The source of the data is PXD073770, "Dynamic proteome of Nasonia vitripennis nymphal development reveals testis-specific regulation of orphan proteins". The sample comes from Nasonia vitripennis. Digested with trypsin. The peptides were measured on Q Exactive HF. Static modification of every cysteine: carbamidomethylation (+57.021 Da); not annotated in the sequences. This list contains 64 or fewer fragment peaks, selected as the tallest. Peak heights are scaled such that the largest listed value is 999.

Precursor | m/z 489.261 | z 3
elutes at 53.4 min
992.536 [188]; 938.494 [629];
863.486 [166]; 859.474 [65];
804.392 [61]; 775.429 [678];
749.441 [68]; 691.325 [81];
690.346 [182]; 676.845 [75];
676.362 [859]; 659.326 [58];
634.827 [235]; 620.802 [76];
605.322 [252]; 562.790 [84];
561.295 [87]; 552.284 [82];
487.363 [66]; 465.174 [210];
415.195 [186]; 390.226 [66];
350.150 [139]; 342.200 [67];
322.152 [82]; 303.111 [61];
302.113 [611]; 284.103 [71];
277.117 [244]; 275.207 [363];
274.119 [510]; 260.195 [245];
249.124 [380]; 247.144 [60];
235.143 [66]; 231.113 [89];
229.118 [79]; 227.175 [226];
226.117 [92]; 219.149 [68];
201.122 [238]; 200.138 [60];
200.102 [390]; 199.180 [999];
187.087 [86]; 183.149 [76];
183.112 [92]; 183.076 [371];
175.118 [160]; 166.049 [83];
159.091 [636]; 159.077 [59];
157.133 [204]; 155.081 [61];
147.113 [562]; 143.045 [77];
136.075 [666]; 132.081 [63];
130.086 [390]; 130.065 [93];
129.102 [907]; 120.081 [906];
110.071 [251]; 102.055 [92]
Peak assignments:
147.113: y_1
275.207: y_2
605.322: y_5
676.362: y_6
775.429: y_7
938.494: y_8
562.790: y_9 2+
676.845: y_11 2+
227.175: b_2
342.200: b_3
129.102: y_1-H2O
130.086: y_1-NH3
199.180: a_2
201.122: int(LD-CO)
229.118: int(LD)
274.119: int(DW-CO)
302.113: int(DW)
322.152: int(WY-CO)
350.150: int(WY)
415.195: int(LDW)
465.174: int(DWY)
136.075: imm Y
159.091: imm W
Sequences that fit:
* ILDWYVANTDKK - high, 99%
Cleavages seen: 9 of 11; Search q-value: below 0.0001; Precursor neutral mass: 1464.761 Da; Order not shown by the fragments: N8-D10